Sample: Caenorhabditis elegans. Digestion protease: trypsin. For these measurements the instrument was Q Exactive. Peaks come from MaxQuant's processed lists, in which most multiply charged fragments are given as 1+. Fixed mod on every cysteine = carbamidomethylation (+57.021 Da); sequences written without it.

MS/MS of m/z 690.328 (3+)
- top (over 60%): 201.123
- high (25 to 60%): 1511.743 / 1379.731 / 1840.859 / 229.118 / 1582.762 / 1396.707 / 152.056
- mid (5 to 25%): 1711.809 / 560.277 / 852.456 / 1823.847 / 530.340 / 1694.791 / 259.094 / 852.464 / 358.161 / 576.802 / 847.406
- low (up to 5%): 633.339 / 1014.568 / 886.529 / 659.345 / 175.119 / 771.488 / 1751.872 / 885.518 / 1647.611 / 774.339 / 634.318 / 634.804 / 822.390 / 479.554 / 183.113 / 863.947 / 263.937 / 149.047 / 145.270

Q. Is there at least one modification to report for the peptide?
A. Yes, it is modified: deamidation on N6.

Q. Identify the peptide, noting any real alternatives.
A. DLEEAN(deam)MNHENQLGGLRK
Estimated probability: 95%

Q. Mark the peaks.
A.
- a2, 201.123
- b2, 229.118
- int(EE), 259.094
- b3, 358.161
- y5, 530.340
- y11(2+), 633.339
- y7, 771.488
- y15-H2O(2+), 847.406
- y8, 885.518
- y9, 1014.568
- y12, 1396.707
- y13, 1511.743
- y14, 1582.762
- y15-NH3, 1694.791
- y15, 1711.809
- y16-NH3, 1823.847
- y16, 1840.859

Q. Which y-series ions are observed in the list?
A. y5, y7, y8, y9, y11, y12, y13, y14, y15 and y16.

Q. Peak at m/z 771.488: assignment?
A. The signal at m/z 771.488 corresponds to y7, namely the last 7 residues (QLGGLRK), charge 1+.

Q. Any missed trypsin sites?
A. 1 (after R17).